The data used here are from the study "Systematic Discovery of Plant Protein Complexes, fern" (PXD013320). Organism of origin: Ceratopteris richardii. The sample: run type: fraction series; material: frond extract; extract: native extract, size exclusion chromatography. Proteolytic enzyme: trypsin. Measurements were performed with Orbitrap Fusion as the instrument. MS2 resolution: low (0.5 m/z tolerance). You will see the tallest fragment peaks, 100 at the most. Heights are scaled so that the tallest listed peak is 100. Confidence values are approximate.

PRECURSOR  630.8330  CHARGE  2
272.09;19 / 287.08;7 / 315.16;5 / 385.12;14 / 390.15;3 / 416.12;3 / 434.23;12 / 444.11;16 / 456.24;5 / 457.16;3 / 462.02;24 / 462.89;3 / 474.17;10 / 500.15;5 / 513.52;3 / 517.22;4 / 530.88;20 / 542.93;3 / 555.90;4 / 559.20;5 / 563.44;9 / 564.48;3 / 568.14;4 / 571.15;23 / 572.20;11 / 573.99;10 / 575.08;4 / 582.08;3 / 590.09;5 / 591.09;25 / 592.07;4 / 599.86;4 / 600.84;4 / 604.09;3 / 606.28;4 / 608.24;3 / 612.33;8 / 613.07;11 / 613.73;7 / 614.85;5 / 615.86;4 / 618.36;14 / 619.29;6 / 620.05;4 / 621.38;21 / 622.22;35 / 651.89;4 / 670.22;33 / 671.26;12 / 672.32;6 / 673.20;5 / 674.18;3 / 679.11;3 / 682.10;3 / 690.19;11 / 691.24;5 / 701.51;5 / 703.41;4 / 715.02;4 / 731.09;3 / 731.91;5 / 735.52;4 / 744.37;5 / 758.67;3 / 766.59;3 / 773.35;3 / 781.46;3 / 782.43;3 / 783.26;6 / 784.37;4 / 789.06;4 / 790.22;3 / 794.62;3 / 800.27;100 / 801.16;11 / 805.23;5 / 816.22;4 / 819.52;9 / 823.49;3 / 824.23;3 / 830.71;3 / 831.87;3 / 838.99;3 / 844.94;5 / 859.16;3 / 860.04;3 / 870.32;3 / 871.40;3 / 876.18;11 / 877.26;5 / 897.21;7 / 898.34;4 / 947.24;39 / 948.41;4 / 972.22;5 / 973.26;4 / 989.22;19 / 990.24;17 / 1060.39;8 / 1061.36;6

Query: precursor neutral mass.
1259.651 Da, the result of (m/z minus 1.00728) times 2.

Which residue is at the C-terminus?
Arginine, written R.

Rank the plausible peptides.
AEYNLVDALPR, high, 99%

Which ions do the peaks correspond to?
precursor-H2O++ = 622.22, y6 = 670.22, b5 = 591.09, y5 = 571.15, y9++ = 530.88, b9 = 989.22, y2 = 272.09, y3 = 385.12, y6 isotope = 671.26, b8 = 876.18, b6 = 690.19, y5 isotope = 572.20, y9 = 1060.39, y7 = 783.26, y9 isotope = 1061.36, b8 isotope = 877.26, b6 isotope = 691.24, b7 = 805.23, b5 isotope = 592.07, y7 isotope = 784.37